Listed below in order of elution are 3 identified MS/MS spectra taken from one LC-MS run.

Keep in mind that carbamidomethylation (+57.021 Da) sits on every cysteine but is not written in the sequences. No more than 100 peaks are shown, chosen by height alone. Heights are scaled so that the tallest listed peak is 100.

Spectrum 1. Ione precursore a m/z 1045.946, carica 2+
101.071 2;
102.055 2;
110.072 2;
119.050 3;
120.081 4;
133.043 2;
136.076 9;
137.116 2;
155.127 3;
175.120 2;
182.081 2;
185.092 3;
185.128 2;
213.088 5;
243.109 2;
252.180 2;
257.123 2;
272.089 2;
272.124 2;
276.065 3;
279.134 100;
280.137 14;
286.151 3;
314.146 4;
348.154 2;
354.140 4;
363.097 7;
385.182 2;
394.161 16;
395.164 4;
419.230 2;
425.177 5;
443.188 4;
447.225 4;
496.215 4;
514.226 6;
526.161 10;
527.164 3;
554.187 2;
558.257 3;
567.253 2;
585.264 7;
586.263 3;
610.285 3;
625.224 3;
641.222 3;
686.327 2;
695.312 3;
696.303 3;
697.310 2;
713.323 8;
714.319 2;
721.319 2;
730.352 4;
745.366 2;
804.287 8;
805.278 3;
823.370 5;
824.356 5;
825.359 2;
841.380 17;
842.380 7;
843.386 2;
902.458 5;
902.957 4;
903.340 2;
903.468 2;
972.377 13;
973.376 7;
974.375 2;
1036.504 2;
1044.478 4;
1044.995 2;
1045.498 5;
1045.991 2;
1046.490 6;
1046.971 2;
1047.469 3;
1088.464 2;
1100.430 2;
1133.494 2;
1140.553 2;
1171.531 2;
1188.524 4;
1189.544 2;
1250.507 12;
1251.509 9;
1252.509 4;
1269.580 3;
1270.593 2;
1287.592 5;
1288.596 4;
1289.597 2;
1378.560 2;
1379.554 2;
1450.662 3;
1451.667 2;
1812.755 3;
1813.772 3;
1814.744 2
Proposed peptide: GGGAAEAAQQPSYVYSCDPY
Est. probability: 99%
Bond coverage: 14 of 19
Protein match: RNA-binding protein 47 (RBM47, A0AV96)
Fragment assignments:
immonium Q	101.071
immonium E	102.055
immonium C(cam)	133.043
immonium Y	136.076
y1	182.081
internal-PS	185.092
internal-DP	213.088
b4	243.109
internal-QQ	257.123
internal-AAE	272.124
internal-CD	276.065
y2	279.134
y2 iso1	280.137
a5	286.151
b5	314.146
internal-PSY	348.154
internal-SCD	363.097
y3	394.161
y3 iso1	395.164
b6-H2O	425.177
b6	443.188
internal-PSYV	447.225
b7-H2O	496.215
b7	514.226
internal-YSCD	526.161
internal-YSCD iso1	527.164
y4	554.187
b8-H2O	567.253
b8	585.264
b8 iso1	586.263
internal-PSYVY	610.285
y5	641.222
b9-H2O	695.312
b9-NH3	696.303
b9-NH3 iso1	697.310
b9	713.323
y6	804.287
b10-H2O	823.370
b10-NH3	824.356
b10-NH3 iso1	825.359
b10	841.380
b10 iso1	842.380
b10 iso2	843.386
b13	1188.524
y10	1250.507
y10 iso1	1251.509
y10 iso2	1252.509
b14-H2O	1269.580
b14-H2O iso1	1270.593
b14	1287.592
b14 iso1	1288.596
b14 iso2	1289.597
y11	1378.560
y11 iso1	1379.554
b15	1450.662
b15 iso1	1451.667
b18	1812.755
b18 iso1	1813.772

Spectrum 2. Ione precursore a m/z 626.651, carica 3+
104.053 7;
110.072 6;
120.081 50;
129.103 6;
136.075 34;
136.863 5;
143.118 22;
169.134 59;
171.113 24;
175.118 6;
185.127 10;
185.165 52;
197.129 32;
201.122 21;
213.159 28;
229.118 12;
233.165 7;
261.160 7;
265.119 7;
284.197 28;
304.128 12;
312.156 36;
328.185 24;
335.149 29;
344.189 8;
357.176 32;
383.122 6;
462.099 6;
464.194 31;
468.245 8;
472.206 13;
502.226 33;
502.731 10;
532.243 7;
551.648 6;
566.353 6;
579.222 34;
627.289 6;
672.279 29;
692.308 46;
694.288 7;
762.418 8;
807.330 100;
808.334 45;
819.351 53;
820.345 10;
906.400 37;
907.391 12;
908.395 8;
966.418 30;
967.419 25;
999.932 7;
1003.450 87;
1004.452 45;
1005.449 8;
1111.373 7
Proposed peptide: VIDIYTGLPVDIDECR
Est. probability: 99%
Bond coverage: 11 of 15
Protein match: Fibrillin-1 (FBN1, P35555)
Fragment assignments:
immonium Y	136.075
internal-GL-CO	143.118
internal-PV-CO	169.134
internal-GL	171.113
y1	175.118
a2	185.165
internal-PV	197.129
internal-ID-CO	201.122
b2	213.159
internal-ID	229.118
internal-YT	265.119
internal-PVD	312.156
b3	328.185
y2	335.149
y3	464.194
y8 2+	502.226
y8 2+ iso1	502.731
y4	579.222
y5	692.308
b7	762.418
y6	807.330
y6 iso1	808.334
y7	906.400
y8	1003.450
y8 iso1	1004.452
y8 iso2	1005.449

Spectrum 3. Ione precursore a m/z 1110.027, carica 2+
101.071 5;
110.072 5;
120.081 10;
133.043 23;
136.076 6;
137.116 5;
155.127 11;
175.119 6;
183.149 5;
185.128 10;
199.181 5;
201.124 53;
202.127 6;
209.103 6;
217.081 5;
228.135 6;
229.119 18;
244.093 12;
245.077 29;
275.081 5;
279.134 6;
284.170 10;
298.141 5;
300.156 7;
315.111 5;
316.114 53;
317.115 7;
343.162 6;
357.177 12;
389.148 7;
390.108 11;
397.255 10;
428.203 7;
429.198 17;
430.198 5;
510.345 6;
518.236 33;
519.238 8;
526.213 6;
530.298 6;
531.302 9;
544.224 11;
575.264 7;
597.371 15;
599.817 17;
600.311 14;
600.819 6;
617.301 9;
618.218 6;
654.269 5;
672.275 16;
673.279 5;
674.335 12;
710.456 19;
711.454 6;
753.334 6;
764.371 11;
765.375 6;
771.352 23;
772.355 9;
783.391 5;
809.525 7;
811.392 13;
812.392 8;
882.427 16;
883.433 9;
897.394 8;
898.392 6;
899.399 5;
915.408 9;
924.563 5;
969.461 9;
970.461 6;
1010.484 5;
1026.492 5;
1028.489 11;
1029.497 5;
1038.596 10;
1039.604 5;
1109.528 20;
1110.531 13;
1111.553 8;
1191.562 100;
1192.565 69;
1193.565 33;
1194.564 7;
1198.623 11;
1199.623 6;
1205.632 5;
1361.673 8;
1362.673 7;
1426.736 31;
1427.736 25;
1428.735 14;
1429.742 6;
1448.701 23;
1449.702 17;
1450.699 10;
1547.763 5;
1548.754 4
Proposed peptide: DEALDQVSGIPGCIFVHASGF
Est. probability: 99%
Bond coverage: 12 of 20
Protein match: MYG1 exonuclease (MYG1, Q9HB07)
Fragment assignments:
immonium Q	101.071
immonium H	110.072
immonium F	120.081
immonium C(cam)	133.043
internal-AL	185.128
internal-LD-CO	201.124
internal-LD-CO iso1	202.127
internal-HA	209.103
a2	217.081
internal-QV	228.135
internal-LD	229.119
internal-DQ	244.093
b2	245.077
internal-ALD	300.156
internal-PGC	315.111
b3	316.114
b3 iso1	317.115
internal-DQV	343.162
internal-LDQ	357.177
b4	429.198
b4 iso1	430.198
y5	518.236
y5 iso1	519.238
b5-H2O	526.213
b5	544.224
internal-PGCIF	575.264
y6	617.301
b6-H2O	654.269
internal-PGCIFV	674.335
b7-H2O	753.334
y7	764.371
y7 iso1	765.375
b7	771.352
b7 iso1	772.355
b9-H2O	897.394
b9-H2O iso1	898.392
b9-H2O iso2	899.399
b9	915.408
b10-H2O	1010.484
b10	1028.489
b10 iso1	1029.497
y11	1191.562
y11 iso1	1192.565
y11 iso2	1193.565
y11 iso3	1194.564
y13	1361.673
y13 iso1	1362.673
y14	1448.701
y14 iso1	1449.702
y14 iso2	1450.699
y15	1547.763
y15 iso1	1548.754

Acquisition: The sample originates from Homo sapiens. Sample details: material: breast tumour tissue (FFPE) spiked with super-SILAC mix. Fragmentation technique: HCD.